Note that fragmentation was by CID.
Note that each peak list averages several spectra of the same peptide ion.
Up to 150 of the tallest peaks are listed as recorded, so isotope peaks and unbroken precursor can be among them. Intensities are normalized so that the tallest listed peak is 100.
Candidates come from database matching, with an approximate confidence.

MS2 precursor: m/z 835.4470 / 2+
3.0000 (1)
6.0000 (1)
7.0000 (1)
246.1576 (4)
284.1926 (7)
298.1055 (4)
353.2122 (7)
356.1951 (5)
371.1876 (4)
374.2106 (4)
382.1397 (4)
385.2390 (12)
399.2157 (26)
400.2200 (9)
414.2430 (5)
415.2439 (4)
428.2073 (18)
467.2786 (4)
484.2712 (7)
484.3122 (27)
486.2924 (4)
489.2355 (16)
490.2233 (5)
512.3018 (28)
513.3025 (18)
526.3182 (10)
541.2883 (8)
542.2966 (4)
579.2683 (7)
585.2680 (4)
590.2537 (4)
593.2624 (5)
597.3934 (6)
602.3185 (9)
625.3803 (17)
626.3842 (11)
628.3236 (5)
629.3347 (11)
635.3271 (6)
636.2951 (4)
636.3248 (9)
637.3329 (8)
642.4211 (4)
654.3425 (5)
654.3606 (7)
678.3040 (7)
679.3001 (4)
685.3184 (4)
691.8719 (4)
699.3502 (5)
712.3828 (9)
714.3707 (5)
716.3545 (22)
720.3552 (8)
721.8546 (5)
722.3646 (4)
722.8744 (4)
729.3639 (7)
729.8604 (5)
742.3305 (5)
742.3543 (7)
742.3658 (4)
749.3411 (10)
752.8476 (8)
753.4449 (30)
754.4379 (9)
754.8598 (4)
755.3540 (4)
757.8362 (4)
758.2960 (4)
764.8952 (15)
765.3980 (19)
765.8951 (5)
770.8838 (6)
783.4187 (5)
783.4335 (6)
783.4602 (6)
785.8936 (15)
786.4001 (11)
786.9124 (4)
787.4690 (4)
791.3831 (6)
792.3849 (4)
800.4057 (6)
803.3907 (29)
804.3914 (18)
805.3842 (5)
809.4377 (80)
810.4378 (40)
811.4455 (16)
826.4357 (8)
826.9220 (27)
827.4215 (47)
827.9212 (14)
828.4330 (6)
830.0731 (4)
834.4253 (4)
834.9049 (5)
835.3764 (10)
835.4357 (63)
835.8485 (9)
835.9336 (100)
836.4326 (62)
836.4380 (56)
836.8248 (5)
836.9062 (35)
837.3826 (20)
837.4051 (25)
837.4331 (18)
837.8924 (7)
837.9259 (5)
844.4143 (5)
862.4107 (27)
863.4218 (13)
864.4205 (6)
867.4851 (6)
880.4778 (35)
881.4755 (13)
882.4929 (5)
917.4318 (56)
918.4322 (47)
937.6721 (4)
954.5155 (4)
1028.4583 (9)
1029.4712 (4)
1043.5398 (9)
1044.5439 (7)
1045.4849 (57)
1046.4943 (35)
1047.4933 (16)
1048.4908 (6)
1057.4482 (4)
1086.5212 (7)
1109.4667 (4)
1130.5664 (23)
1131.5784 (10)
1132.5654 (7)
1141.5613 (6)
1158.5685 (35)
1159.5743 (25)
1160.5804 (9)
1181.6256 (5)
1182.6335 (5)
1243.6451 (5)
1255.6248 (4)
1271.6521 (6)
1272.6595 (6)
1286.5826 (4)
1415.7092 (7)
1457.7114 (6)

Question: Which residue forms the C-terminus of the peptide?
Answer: Arginine, i.e. R.

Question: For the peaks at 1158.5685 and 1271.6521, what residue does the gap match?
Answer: The gap equals 113.0836 and corresponds to leucine or isoleucine (L/I), which has a residue mass of 113.0841.

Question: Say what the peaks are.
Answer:
246.1576  y2
284.1926  b3
356.1951  y3-H2O
374.2106  y3
399.2157  b4
400.2200  b4 isotope
428.2073  int. LDQA
484.3122  a5
489.2355  y4
512.3018  b5
513.3025  b5 isotope
597.3934  a6
602.3185  y5
625.3803  b6
626.3842  b6 isotope
636.3248  y11++
685.3184  y12-NH3++
716.3545  y6
720.3552  y13-H2O++
729.3639  y13++
729.8604  y13++ isotope
753.4449  b7
754.4379  b7 isotope
785.8936  y14++
786.4001  y14++ isotope
786.9124  y14++ 2nd isotope
803.3907  y7
804.3914  y7 isotope
805.3842  y7 2nd isotope
826.4357  prec-H2O++
826.9220  prec-NH3++
827.4215  prec-NH3++ isotope
827.9212  prec-NH3++ 2nd isotope
828.4330  prec-NH3++ 3rd isotope
835.4357  prec++
835.9336  prec++ isotope
836.4326  prec++ 2nd isotope
836.4380  prec++ 2nd isotope
867.4851  b8
917.4318  y8
918.4322  y8 isotope
954.5155  b9
1028.4583  y9-NH3
1029.4712  y9-NH3 isotope
1045.4849  y9
1046.4943  y9 isotope
1047.4933  y9 2nd isotope
1048.4908  y9 3rd isotope
1141.5613  y10-NH3
1158.5685  y10
1159.5743  y10 isotope
1160.5804  y10 2nd isotope
1181.6256  b11
1182.6335  b11 isotope
1271.6521  y11
1272.6595  y11 isotope
1457.7114  y13

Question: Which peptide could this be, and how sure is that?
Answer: VLADILQNSNLDQAR
P(correct): 99%